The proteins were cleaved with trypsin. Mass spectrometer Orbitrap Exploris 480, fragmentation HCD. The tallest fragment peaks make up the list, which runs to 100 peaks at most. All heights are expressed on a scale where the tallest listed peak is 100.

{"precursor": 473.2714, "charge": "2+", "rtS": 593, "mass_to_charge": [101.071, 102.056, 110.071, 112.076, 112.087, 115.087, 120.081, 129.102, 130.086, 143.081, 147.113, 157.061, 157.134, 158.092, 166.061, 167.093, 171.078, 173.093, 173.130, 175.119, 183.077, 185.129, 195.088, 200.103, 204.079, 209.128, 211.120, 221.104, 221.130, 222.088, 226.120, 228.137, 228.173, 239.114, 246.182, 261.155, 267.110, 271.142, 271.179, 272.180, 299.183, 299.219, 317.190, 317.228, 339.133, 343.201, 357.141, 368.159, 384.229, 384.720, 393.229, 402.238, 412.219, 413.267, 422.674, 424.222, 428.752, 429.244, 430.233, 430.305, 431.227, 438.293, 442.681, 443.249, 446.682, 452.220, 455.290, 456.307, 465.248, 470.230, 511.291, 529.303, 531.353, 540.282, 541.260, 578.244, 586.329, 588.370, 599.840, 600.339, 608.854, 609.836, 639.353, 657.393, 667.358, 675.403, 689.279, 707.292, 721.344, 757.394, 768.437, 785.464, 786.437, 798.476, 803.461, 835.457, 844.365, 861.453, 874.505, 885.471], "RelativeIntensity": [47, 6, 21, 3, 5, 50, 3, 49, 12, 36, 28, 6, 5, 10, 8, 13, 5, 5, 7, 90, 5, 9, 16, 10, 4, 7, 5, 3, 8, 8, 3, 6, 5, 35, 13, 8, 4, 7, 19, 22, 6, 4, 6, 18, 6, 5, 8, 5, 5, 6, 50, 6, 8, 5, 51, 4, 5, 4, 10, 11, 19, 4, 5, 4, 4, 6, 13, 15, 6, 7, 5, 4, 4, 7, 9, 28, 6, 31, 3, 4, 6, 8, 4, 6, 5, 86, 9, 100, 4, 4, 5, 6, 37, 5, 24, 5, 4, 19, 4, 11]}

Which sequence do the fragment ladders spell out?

A precursor at m/z 473.2714 with charge 2+ means a neutral mass of 944.528 Da.

y series, C-terminal residue first, counted from water plus a proton (19.018):
y1 147.113: +128.095 = K
y2 246.182: +99.069 = V
y4 430.305: +184.123 = tentatively A + L/I, order unknown
y5 531.353: +101.048 = T
y6 588.370: +57.017 = G
y7 675.403: +87.033 = S
y8 803.461: +128.058 = Q
y9 874.505: +71.044 = A
Delta mass, final y ion to intact peptide (MH+): 71.03 = A

Here is the b series, read from the N-terminus and starting from a proton (1.007):
b2 143.081: +142.074 = perhaps A + A
b3 271.142: +128.061 = Q

Partial sequence: AAQSGT{184.123}VK.

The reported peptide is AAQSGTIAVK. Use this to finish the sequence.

IA accounts for the 184.123 gap (calc. 184.121).
The peptide's calculated mass is 944.529 Da.

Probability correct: 99%
Ions assigned: imm(Q) (101.071); a2 (115.087); y1-H2O (129.102); y1-NH3 (130.086); b2 (143.081); y1 (147.113); y2-H2O (228.173); y2 (246.182); b3 (271.142); int(GTIA) (343.201); y8-H2O(2+) (393.229); y8(2+) (402.238); y9-H2O(2+) (428.752); y9-NH3(2+) (429.244); y4 (430.305); y5 (531.353); y6 (588.370); y7-H2O (657.393); y7 (675.403); y8-H2O (785.464); y8-NH3 (786.437); y8 (803.461); y9 (874.505)